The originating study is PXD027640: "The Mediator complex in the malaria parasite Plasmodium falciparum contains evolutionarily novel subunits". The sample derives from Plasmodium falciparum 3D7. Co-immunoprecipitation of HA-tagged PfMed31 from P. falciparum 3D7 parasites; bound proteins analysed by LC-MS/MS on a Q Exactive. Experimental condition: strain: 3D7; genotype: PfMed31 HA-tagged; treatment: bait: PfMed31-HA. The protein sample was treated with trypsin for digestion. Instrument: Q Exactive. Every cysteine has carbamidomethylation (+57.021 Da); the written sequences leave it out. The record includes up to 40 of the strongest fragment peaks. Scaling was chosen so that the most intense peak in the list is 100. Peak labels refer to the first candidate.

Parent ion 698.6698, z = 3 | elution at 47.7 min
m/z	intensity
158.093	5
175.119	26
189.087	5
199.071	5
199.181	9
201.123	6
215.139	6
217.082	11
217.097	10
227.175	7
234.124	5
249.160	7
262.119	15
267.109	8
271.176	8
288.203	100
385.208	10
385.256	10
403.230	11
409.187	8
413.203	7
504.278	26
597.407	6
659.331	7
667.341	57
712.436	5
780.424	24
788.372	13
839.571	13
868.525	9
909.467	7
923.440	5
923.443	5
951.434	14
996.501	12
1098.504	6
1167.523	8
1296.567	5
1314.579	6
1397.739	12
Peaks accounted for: y1-NH3 158.09 | y1 175.12 | int(SE-CO) 189.09 | int(SE-H2O) 199.07 | int(SE) 217.08 | a2 234.12 | b2 262.12 | int(HE) 267.11 | y2-NH3 271.18 | y2 288.20 | y3 403.23 | b3 409.19 | y4 504.28 | b5 659.33 | y5 667.34 | y6 780.42 | b6 788.37 | y7 909.47 | a7 923.44 | b7 951.43 | y8 996.50 | b8 1098.50 | b9-H2O 1167.52 | b10-H2O 1296.57 | b10 1314.58
Putative IDs: {"FNFLHEYFSELYTDLR": 0.99}
Monoisotopic mass: 2092.9894 Da
Mass error: -0.9 ppm
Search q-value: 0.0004
Protein match: Plasmodium RESA N-terminal domain-containing protein (PF3D7_1477500, Q8IK60)
Measured neutral mass: 2092.988 Da
Residues the ladder does not order: F1-N2, L4-H5